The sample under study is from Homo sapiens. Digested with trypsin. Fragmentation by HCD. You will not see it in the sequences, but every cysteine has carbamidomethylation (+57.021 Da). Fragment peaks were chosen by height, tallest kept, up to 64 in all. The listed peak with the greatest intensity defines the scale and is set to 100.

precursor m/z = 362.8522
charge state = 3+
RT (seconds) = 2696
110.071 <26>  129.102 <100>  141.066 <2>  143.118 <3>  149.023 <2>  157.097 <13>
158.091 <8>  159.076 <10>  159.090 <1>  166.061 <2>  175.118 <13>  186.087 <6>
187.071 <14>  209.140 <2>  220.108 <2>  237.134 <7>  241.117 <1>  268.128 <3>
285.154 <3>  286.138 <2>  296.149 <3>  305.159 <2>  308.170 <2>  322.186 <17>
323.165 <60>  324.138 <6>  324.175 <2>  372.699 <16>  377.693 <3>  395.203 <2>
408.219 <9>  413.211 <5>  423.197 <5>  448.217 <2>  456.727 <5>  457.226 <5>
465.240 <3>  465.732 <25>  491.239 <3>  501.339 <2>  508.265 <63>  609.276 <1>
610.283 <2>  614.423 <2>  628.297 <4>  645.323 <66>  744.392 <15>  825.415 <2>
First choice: GVN[Deamidated]AVHWFR (prob. 0.99)
Mods: deamidation on N3 | Formula: C51H71N15O12 | Calculated monoisotopic mass: 1085.5407 Da | Explained intensity: 88% | Protein: Cryptochrome-1 (CRY1, Q16526) | Protein's organism: Homo sapiens | Neutral mass: 1085.535 Da
Fragment assignments:
| m/z | ion |
|---|---|
| 175.118 | y1 |
| 322.186 | y2 |
| 508.265 | y3 |
| 645.323 | y4 |
| 323.165 | y4++ |
| 744.392 | y5 |
| 372.699 | y5++ |
| 408.219 | y6++ |
| 465.732 | y7++ |
| 157.097 | b2 |
| 158.091 | y1-NH3 |
| 305.159 | y2-NH3 |
| 491.239 | y3-NH3 |
| 628.297 | y4-NH3 |
| 129.102 | a2 |
| 159.076 | internal-N[Deamidated]A-CO |
| 187.071 | internal-N[Deamidated]A |
| 209.140 | internal-VH-CO |
| 237.134 | internal-VH |
| 286.138 | internal-VN[Deamidated]A |
| 308.170 | internal-AVH |
| 423.197 | internal-N[Deamidated]AVH |
| 110.071 | immonium H |
| 159.090 | immonium W |